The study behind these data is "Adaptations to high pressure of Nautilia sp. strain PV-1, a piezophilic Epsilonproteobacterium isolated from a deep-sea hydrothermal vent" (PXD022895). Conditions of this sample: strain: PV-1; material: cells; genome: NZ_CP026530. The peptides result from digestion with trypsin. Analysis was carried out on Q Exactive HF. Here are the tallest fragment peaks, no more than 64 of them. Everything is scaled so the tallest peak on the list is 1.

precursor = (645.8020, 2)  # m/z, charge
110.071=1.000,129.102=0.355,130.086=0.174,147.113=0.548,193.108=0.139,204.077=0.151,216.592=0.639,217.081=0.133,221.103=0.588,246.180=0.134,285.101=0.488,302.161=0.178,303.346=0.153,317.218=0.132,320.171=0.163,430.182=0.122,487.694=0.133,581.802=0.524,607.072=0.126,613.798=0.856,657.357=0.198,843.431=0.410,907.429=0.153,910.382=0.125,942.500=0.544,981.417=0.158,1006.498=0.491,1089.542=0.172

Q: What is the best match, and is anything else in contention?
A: HM(ox)VWAM(ox)ADAVK
Confidence: almost certain

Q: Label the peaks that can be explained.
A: {"imm(H)": 110.071, "y1-18": 129.102, "y1-17": 130.086, "y1": 147.113, "b2-64": 221.103, "y2": 246.180, "b2": 285.101, "y3": 317.218, "b3-64": 320.171, "b7^2": 430.182, "b8^2": 487.694, "prec-64^2": 613.798, "y7-64": 657.357, "y8-64": 843.431, "y8": 907.429, "b8-64": 910.382, "y9-64": 942.500, "b9-64": 981.417, "y9": 1006.498, "y10-64": 1089.542}

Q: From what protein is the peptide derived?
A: Rubrerythrin subfamily (NAMH_1225, B9L5I0, Nautilia profundicola), residues 41 to 51.

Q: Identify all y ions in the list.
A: y1, y2, y3, y8 and y9.

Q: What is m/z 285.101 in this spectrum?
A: The ion b2 gives the peak at m/z 285.101; it corresponds to the first 2 residues (HM), charge 1+.

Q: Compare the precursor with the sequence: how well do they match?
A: The deviation from the calculated m/z of 645.8021 is -0.2 ppm.